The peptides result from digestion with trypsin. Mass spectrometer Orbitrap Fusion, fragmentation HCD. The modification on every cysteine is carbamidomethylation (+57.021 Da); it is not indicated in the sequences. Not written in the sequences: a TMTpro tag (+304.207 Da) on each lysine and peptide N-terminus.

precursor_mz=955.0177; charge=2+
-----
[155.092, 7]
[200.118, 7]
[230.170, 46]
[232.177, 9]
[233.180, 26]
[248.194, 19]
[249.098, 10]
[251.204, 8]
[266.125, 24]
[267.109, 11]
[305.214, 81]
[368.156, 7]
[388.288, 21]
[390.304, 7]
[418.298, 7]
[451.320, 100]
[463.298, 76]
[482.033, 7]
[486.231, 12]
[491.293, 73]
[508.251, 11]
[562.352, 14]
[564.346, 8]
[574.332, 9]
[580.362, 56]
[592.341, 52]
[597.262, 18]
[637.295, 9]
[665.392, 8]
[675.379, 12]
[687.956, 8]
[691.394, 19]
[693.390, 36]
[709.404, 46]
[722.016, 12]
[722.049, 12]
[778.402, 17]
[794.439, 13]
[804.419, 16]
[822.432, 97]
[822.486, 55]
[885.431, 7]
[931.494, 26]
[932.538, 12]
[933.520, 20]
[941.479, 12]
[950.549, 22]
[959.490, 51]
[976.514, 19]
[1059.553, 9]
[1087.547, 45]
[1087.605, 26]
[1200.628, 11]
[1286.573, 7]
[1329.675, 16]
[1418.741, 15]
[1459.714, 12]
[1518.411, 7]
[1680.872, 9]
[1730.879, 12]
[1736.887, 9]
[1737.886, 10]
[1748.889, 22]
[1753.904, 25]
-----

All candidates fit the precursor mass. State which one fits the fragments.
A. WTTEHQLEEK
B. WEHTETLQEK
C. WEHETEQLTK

Answer: A
Number of matched b and y ions: 15 for A, 5 for B and 3 for C.

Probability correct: 99%
Assignments: 249.098 (internal EH-18), 266.125 (internal HQ), 267.109 (internal EH), 305.214 (cleaved tag), 368.156 (internal TEH), 451.320 (y1), 463.298 (a1), 491.293 (b1), 508.251 (internal EHQL), 562.352 (y2-18), 564.346 (a2), 574.332 (b2-18), 580.362 (y2), 592.341 (b2), 665.392 (a3), 675.379 (b3-18), 691.394 (y3-18), 693.390 (b3), 709.404 (y3), 794.439 (a4), 804.419 (b4-18), 822.432 (b4), 822.486 (y4), 931.494 (a5), 932.538 (y5-18), 933.520 (y5-17), 941.479 (b5-18), 950.549 (y5), 959.490 (b5), 1059.553 (a6), 1087.547 (b6), 1087.605 (y6), 1200.628 (b7), 1329.675 (b8), 1418.741 (y9)